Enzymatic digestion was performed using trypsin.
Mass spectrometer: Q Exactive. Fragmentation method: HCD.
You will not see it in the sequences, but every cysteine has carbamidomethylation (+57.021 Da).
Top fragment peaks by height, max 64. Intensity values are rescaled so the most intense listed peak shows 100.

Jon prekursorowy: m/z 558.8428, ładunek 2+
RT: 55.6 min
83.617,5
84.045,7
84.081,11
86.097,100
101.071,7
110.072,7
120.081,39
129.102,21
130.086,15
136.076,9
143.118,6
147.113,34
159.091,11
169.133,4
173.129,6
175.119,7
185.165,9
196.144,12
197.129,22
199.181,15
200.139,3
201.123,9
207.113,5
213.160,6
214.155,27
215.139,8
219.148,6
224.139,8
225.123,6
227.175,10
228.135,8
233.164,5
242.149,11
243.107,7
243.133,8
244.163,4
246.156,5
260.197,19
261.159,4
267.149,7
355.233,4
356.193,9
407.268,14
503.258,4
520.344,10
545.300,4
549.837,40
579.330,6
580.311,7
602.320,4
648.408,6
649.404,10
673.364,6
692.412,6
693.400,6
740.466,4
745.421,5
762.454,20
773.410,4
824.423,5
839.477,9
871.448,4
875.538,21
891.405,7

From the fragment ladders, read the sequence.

The precursor is at m/z 558.8428, its charge is 2+, and its neutral mass is 1115.671 Da.

In the y series, reading runs from the C-terminus and begins at water plus a proton (19.018):
y1 147.113: +128.095 = K
y2 260.197: +113.084 = L/I
y3 407.268: +147.071 = F
y4 520.344: +113.076 = L/I
y5 648.408: +128.064 = Q
y6 762.454: +114.046 = N
y7 875.538: +113.084 = L/I
From the final y ion to the full peptide (MH+): 241.14 = possibly L/I + Q

The b series is read from the N-terminus and starts from a proton (1.007):
b2 242.149: +241.142 = possibly L/I + Q
b3 355.233: +113.084 = L/I

What the steps support is [241.142 Da]LNQLFLK; they leave the rest open. Read L as L or I.

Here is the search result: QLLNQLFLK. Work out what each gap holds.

241.142 Da is QL, whose residues add up to 241.143.
The whole peptide comes to 1115.670 Da, against 1115.671 measured.

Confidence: 99%
Ion assignments:
147.113  y1
260.197  y2
407.268  y3
520.344  y4
648.408  y5
762.454  y6
875.538  y7
242.149  b2
355.233  b3
129.102  y1-H2O
130.086  y1-NH3
745.421  y6-NH3
224.139  b2-H2O
225.123  b2-NH3
579.330  b5-H2O
580.311  b5-NH3
692.412  b6-H2O
693.400  b6-NH3
839.477  b7-H2O
101.071  a1
214.155  a2
549.837  precursor-H2O(2+)
199.181  int LL-CO
200.139  int LN-CO
227.175  int LL
228.135  int LN
233.164  int LF-CO
243.107  int NQ
261.159  int LF
356.193  int LNQ
503.258  int NQLF
84.045  immonium Q-NH3
84.081  immonium K-NH3
86.097  immonium L/I
120.081  immonium F